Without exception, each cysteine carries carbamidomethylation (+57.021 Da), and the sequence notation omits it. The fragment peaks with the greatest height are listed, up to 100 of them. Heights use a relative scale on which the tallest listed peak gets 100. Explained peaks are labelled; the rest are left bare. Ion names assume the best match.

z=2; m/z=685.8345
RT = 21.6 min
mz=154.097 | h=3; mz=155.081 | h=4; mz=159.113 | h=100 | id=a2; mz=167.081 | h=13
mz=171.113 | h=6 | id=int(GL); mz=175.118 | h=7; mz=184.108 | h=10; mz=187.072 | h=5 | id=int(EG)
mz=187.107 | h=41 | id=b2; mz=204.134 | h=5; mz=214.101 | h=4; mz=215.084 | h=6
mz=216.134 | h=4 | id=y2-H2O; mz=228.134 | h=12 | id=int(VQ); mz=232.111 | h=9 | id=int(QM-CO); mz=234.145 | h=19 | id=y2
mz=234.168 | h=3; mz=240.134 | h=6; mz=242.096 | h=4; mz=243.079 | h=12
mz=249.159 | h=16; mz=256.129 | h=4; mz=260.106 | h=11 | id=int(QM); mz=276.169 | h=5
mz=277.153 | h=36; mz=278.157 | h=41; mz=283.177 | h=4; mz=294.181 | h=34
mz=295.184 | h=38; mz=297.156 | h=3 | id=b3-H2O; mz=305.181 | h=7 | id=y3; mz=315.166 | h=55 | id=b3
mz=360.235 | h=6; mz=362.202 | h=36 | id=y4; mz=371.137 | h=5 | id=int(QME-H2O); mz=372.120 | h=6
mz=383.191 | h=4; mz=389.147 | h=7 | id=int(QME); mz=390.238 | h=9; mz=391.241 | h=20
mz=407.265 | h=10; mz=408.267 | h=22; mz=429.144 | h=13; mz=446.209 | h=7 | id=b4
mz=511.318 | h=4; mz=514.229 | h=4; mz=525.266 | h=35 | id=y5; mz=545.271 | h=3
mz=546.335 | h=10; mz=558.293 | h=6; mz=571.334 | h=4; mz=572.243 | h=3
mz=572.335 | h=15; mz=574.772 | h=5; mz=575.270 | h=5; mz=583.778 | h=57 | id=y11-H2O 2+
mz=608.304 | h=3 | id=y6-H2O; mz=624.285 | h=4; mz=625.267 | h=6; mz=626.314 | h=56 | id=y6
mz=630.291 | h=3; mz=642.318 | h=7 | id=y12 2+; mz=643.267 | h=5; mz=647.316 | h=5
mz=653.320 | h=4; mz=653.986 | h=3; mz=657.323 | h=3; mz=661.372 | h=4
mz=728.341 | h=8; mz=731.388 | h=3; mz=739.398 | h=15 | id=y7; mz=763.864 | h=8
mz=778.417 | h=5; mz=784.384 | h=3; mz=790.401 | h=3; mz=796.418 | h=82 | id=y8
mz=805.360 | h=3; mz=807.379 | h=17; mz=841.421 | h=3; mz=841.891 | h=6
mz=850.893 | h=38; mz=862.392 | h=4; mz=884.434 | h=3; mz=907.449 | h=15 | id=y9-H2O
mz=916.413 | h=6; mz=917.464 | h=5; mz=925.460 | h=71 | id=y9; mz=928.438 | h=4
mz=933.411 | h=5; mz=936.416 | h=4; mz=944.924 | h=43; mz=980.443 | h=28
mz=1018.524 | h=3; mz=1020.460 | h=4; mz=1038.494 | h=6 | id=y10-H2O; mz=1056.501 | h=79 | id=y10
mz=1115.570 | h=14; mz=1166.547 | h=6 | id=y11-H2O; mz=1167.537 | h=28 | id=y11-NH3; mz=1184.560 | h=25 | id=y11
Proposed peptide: SVQMEGLTYGASK
Chance of being right: 0.99
Modified residues: none | Molecular formula: C58H95N15O21S | Calculated monoisotopic mass: 1369.6548 Da | Precursor error: -0.2 ppm | Share of listed intensity explained: 55% | Observed mass: 1369.654 Da | Order not fixed by the main ion series: S12-K13

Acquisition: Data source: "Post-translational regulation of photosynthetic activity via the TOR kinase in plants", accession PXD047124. Sample species: Nicotiana benthamiana. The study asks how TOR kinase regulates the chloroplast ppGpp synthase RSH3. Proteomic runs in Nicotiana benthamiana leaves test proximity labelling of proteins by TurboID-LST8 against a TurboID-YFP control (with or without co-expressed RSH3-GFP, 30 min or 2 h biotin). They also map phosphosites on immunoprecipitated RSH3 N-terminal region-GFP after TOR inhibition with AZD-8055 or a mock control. Sample conditions: material: leaf; treatment: vehicle (DMSO). Proteins were proteolysed with trypsin. Acquired on Q Exactive with HCD.